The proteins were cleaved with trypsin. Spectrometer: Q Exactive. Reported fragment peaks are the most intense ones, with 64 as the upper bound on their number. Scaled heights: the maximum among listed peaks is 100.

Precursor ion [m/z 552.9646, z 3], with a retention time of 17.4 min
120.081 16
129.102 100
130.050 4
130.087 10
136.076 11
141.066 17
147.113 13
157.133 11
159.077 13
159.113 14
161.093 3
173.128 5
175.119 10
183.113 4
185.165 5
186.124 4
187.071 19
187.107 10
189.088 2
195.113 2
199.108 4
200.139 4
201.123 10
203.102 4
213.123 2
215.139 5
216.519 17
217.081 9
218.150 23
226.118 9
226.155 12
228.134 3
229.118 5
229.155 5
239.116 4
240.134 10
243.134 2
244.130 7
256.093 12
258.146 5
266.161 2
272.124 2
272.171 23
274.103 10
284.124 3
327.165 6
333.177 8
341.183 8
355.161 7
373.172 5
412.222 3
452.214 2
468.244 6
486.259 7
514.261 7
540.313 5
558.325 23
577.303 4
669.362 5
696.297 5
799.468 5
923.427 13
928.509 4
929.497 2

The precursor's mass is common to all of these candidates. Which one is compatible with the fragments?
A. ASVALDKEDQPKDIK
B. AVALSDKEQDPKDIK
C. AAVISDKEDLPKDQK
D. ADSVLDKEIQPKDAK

D
The matched b and y ions number 3 for A, 1 for B, 1 for C and 10 for D.

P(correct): 99%
Peak annotations: 129.102 (y1-H2O), 130.087 (y1-NH3), 147.113 (y1), 159.077 (a2), 187.071 (b2), 200.139 (y2-H2O), 201.123 (y2-NH3), 218.150 (y2), 256.093 (b3-H2O), 274.103 (b3), 333.177 (y3), 341.183 (internal PKD), 355.161 (b4-H2O), 373.172 (b4), 412.222 (internal PKDA), 468.244 (b5-H2O), 486.259 (b5), 540.313 (y5-H2O), 558.325 (y5), 669.362 (y6-NH3), 799.468 (y7), 928.509 (y8)